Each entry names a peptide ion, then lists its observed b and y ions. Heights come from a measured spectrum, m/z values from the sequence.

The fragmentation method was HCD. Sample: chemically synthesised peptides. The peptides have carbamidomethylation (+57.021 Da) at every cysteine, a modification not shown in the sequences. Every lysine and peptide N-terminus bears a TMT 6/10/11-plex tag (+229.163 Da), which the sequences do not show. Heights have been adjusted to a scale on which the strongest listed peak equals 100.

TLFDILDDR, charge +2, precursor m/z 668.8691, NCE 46
175.119: 100 "y1" / 290.146: 91 "y2" / 331.218: 30 "b1" /
405.173: 4 "y3" / 444.302: 20 "b2" / 518.257: 3 "y4" /
591.370: 9 "b3" / 631.341: 21 "y5" / 706.397: 73 "b4" /
746.368: 3 "y6" / 819.481: 5 "b5" / 893.436: 2 "y7" /
1006.520: 2 "y8" / 1047.592: 1 "b7"

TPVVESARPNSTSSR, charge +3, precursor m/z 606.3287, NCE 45
175.119: 70 "y1" / 262.151: 11 "y2" / 331.218: 91 "b1" /
349.183: 13 "y3" / 374.683: 4 "y7(2+)" / 428.271: 3 "b2" /
450.231: 9 "y4" / 488.252: 4 "y9(2+)" / 527.339: 83 "b3" /
531.768: 25 "y10(2+)" / 535.314: 4 "b8(2+)" / 537.263: 17 "y5" /
596.289: 6 "y11(2+)" / 626.407: 36 "b4" / 640.862: 5 "b10(2+)" /
645.823: 7 "y12(2+)" / 651.306: 18 "y6" / 684.378: 2 "b11(2+)" /
695.358: 4 "y13(2+)" / 743.884: 29 "y14(2+)" / 748.358: 100 "y7" /
755.450: 23 "b5" / 842.482: 7 "b6" / 913.519: 3 "b7"

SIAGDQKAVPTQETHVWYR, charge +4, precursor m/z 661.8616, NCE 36
175.119: 16 "y1" / 317.202: 4 "b1" / 338.182: 10 "y2" /
380.698: 15 "y5(2+)" / 430.286: 9 "b2" / 431.222: 6 "y6(2+)" /
501.323: 13 "b3" / 524.262: 32 "y3" / 558.345: 7 "b4" /
559.773: 3 "y8(2+)" / 579.848: 50 "b7(2+)" / 615.366: 90 "b8(2+)" /
623.330: 34 "y4" / 658.823: 18 "y10(2+)" / 664.901: 100 "b9(2+)" /
673.372: 31 "b5" / 674.706: 5 "b15(3+)" / 760.389: 26 "y5" /
763.951: 11 "b11(2+)" / 801.430: 4 "b6" / 827.980: 10 "b12(2+)" /
861.437: 24 "y6" / 892.501: 14 "b13(2+)" / 943.025: 9 "b14(2+)" /
990.479: 19 "y7" / 1118.538: 11 "y8" / 1164.619: 5 "y18(2+)" /
1219.585: 10 "y9" / 1316.638: 39 "y10" / 1328.794: 4 "b9"

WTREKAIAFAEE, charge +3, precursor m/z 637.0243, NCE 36
148.060: 88 "y1" / 277.103: 19 "y2" / 337.203: 9 "b3(2+)" /
348.140: 14 "y3" / 401.724: 5 "b4(2+)" / 416.250: 9 "b1" /
495.209: 5 "y4" / 517.297: 2 "b2" / 580.353: 12 "b5(2+)" /
615.872: 26 "b6(2+)" / 672.414: 51 "b7(2+)" / 673.398: 7 "b3" /
707.932: 100 "b8(2+)" / 747.412: 7 "y11(2+)" / 781.466: 95 "b9(2+)" /
802.441: 7 "b4" / 816.985: 58 "b10(2+)" / 881.506: 28 "b11(2+)"

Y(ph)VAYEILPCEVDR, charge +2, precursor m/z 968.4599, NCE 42
175.119: 100 "y1" / 290.146: 7 "y2" / 389.214: 21 "y3" /
473.200: 81 "b1" / 518.257: 8 "y4" / 572.268: 33 "b2" /
643.305: 48 "b3" / 775.340: 39 "y6" / 806.369: 27 "b4" /
888.424: 14 "y7" / 935.411: 66 "b5" / 1001.508: 14 "y8" /
1048.495: 21 "b6" / 1130.551: 5 "y9" / 1161.579: 7 "b7" /
1293.614: 5 "y10" / 1364.651: 10 "y11" / 1463.720: 7 "y12"

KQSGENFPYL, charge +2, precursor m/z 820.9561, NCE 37
295.165: 14 "y2" / 392.218: 20 "y3" / 494.795: 22 "b5(2+)" /
539.286: 3 "y4" / 551.816: 100 "b6(2+)" / 587.428: 7 "b1" /
625.351: 49 "b7(2+)" / 673.877: 10 "b8(2+)" / 715.487: 3 "b2" /
755.409: 5 "b9(2+)" / 802.519: 2 "b3" / 859.540: 2 "b4" /
988.583: 7 "b5" / 1102.626: 24 "b6" / 1249.694: 8 "b7"

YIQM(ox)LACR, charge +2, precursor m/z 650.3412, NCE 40
175.119: 73 "y1" / 335.150: 13 "y2" / 393.234: 100 "b1" /
406.187: 17 "y3" / 506.318: 63 "b2" / 519.271: 23 "y4" /
634.376: 85 "b3" / 781.412: 11 "b4" / 794.365: 1 "y6" /
894.496: 2 "b5" / 907.449: 2 "y7"

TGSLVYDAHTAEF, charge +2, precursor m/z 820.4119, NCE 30
331.218: 5 "b1" / 467.214: 4 "y4" / 475.271: 7 "b3" /
587.309: 72 "b9(2+)" / 588.355: 18 "b4" / 604.273: 11 "y5" /
637.833: 100 "b10(2+)" / 673.351: 40 "b11(2+)" / 675.310: 12 "y6" /
687.424: 35 "b5" / 737.872: 100 "b12(2+)" / 850.487: 14 "b6" /
965.514: 71 "b7" / 1036.551: 82 "b8" / 1173.610: 7 "b9"

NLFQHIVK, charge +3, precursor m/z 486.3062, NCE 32
344.213: 5 "b1" / 363.247: 12 "y4(2+)" / 376.276: 30 "y1" /
435.245: 41 "b5(2+)" / 457.297: 22 "b2" / 475.344: 100 "y2" /
491.787: 8 "b6(2+)" / 541.321: 2 "b7(2+)" / 588.428: 42 "y3" /
604.366: 29 "b3" / 725.487: 10 "y4" / 732.424: 69 "b4" /
869.483: 8 "b5"

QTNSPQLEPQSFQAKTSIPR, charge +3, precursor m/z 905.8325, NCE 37
175.119: 15 "y1" / 272.172: 42 "y2" / 358.229: 51 "b1" /
385.256: 6 "y3" / 459.276: 23 "b2" / 465.800: 2 "y6(2+)" /
472.288: 11 "y4" / 501.319: 4 "y7(2+)" / 565.348: 6 "y8(2+)" /
573.319: 57 "b3" / 638.882: 6 "y9(2+)" / 660.351: 100 "b4" /
682.398: 8 "y10(2+)" / 746.428: 4 "y11(2+)" / 757.404: 2 "b5" /
794.954: 62 "y12(2+)" / 859.475: 8 "y13(2+)" / 885.463: 55 "b6" /
930.593: 8 "y6" / 998.547: 15 "b7" / 1001.630: 11 "y7" /
1028.573: 6 "y16(2+)" / 1127.589: 36 "b8" / 1271.189: 4 "b19(2+)" /
1276.757: 6 "y9" / 1363.790: 8 "y10" / 1491.848: 4 "y11" /
1588.901: 15 "y12"